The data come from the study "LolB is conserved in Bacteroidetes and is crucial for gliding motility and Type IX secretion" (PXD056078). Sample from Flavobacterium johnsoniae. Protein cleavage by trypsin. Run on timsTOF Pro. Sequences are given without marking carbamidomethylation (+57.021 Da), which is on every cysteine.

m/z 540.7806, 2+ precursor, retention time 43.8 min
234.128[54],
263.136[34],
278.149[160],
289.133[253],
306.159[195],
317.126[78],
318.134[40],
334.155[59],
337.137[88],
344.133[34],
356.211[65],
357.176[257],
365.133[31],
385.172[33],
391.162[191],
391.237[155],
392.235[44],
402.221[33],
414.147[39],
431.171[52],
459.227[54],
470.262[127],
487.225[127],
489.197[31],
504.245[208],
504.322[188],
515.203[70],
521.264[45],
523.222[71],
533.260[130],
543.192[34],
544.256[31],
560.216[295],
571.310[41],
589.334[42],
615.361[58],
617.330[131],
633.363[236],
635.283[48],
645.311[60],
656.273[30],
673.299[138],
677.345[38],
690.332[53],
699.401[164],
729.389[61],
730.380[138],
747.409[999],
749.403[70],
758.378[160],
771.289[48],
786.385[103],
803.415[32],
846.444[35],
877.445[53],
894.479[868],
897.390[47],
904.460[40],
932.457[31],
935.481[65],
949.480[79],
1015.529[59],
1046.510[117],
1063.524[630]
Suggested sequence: WFNELIMK, probability 0.99
Modifications: none; Molecular formula: C52H77N11O12S; Theoretical neutral mass: 1079.5474 Da; Mass error: -0.7 ppm; Intensity explained: 58%; Bonds covered: 6 of 7; Residues the ladder does not order: M7-K8
Peak identities: 278.149 is y2, 306.159 is a2, 334.155 is b2, 357.176 is int NEL, 391.162 is int FNE, 391.237 is y3, 431.171 is b3-NH3, 470.262 is int NELI, 504.245 is int FNEL, 504.322 is y4, 560.216 is b4-NH3, 615.361 is y5-H2O, 633.363 is y5, 673.299 is b5-NH3, 690.332 is b5, 729.389 is y6-H2O, 730.380 is y6-NH3, 747.409 is y6, 786.385 is b6-NH3, 803.415 is b6, 877.445 is y7-NH3, 894.479 is y7